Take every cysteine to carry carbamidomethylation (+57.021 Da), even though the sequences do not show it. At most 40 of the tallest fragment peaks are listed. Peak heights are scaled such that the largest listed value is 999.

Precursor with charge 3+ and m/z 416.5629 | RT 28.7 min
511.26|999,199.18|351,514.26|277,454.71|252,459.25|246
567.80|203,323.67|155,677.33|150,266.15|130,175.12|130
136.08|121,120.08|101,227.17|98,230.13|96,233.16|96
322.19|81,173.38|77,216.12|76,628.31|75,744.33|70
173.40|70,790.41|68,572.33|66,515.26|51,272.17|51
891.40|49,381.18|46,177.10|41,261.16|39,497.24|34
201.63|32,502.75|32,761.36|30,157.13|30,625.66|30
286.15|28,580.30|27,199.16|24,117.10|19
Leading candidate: LILFDDEARR (confidence 99%)
Mods: none | Molecular formula: C55H90N16O17 | Matched intensity: 61% | Source protein: Chaperonin GroEL (groL2, A0A0D8FWT3) | Protein's organism: Ferrimicrobium acidiphilum | Precursor neutral mass: 1246.667 Da
What each peak is: y8 2+ (511.26), a2 (199.18), y7 2+ (454.71), y9 2+ (567.80), y5 2+ (323.67), y4 2+ (266.15), y1 (175.12), F immonium (120.08), b2 (227.17), int(LF-CO) (233.16), y6-NH3 (744.33), y7-NH3 (891.40), y6 2+ (381.18), int(LF) (261.16), y3 2+ (201.63), y8-NH3 2+ (502.75)

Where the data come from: Sample origin: Ferrimicrobium acidiphilum DSM 19497. Sample conditions: run type: fraction series; strain: DSM 19497; material: cells; fraction: basic reverse phase fraction 11. Proteins were digested with trypsin. The spectra come from Orbitrap Fusion, and fragmentation was by HCD.